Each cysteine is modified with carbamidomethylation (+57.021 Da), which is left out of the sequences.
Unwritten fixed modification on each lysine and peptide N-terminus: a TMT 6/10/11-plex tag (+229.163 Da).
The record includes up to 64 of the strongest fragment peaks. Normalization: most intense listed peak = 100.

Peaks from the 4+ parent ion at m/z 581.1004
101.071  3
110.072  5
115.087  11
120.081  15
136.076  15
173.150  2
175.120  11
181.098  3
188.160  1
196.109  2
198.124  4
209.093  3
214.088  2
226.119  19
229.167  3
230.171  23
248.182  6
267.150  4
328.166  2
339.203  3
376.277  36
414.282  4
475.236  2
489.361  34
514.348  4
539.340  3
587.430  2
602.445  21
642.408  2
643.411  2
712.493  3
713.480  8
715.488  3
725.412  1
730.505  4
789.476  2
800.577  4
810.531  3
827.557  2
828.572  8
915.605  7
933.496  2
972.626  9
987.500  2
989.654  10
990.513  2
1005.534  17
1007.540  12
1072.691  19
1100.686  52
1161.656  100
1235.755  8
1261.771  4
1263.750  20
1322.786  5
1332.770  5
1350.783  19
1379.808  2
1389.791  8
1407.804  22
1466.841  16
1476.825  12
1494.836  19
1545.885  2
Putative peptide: KQISGQYSGSPQLLK (confidence 0.99)
Modifications: only the fixed ones
Chemical formula: C96[13C]12H180N23[15N]3O29
Precursor error: +0.1 ppm
Share of listed intensity explained: 64%
Neutral mass: 2320.372 Da
Residues whose order the peaks leave open: none
Marked peaks: 1100.686 [b6], 376.277 [y1], 489.361 [y2], 230.171 [cleaved tag], 1407.804 [b9], 602.445 [y3], 1263.750 [b7], 1072.691 [a6], 1494.836 [b10], 1350.783 [b8], 226.119 [int PQ], 1466.841 [a10], 136.076 [immonium Y], 1476.825 [b10-H2O], 972.626 [b5], 1235.755 [a7], 1389.791 [b9-H2O], 828.572 [b3], 713.480 [y4-NH3], 915.605 [b4], 1322.786 [a8], 1332.770 [b8-H2O], 198.124 [int PQ-CO], 414.282 [y5^2], 730.505 [y4], 800.577 [a3], 810.531 [y5-NH3], 339.203 [int PQL], 712.493 [y4-H2O], 715.488 [b2], 101.071 [immonium Q], 827.557 [y5], 1379.808 [a9], 587.430 [b1]

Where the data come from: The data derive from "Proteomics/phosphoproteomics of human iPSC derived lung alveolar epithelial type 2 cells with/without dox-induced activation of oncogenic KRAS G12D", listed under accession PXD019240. Sample species: Homo sapiens. Conditions of this sample: strain: iPSC line with NKX2-1 GFP and SFTPC tdTomato reporters; material: iPSC-derived alveolar epithelial type 2 cells; genotype: doxycycline-inducible KRAS G12D in AAVS1; extract: whole proteome; tmt mix: doxycycline vs vehicle. Digested with trypsin. Measured on Q Exactive HF-X. Note that fragments of known charge are reported as if singly charged.